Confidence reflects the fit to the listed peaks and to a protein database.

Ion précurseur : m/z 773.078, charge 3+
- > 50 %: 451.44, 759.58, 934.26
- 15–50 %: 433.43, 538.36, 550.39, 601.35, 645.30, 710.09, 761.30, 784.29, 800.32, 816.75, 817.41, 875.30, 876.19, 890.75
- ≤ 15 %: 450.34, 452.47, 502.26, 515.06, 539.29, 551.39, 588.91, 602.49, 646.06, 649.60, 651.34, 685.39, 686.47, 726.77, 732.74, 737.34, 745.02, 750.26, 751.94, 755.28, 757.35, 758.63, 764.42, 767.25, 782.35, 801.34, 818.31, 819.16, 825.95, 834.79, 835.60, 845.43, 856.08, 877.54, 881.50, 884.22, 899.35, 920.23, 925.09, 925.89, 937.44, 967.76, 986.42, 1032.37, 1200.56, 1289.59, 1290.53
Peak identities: 433.43 (b1 or y1-H2O), 451.44 (y1), 452.47 (y1 M+1), 502.26 (a2), 538.36 (y2), 539.29 (y2 M+1), 588.91 (b8++), 601.35 (b3), 602.49 (b3 M+1), 645.30 (b9++), 685.39 (y3), 686.47 (y3 M+1), 710.09 (b10++), 750.26 (b11-H2O++), 759.58 (b11++), 782.35 (y4-H2O), 800.32 (y4), 801.34 (y4 M+1), 816.75 (b12++), 845.43 (b5), 890.75 (b13++), 925.09 (b14-H2O++), 934.26 (b14++), 1289.59 (b9)
Top candidate: (tmtpro)-QPAPFSDEIEVDFSK(tmtpro)
Probability: 99%
PTMs: a TMTpro tag on the N-terminus and a TMTpro tag on K15 | Protein's organism: Homo sapiens | Observed mass: 2316.212 Da

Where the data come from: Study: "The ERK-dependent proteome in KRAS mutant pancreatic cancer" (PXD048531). The material is from Homo sapiens. Sample conditions: material: cultured cells; health: pancreatic ductal adenocarcinoma (KRAS mutant); extract: total peptides (global proteome); multiplexed conditions: SCH772984 1 uM vs vehicle (DMSO), 1 h and 24 h; fraction: 16. The peptides come from proteins digested with trypsin. Spectra were recorded on Orbitrap Fusion Lumos using CID fragmentation. MS2 resolution: low (0.5 m/z tolerance).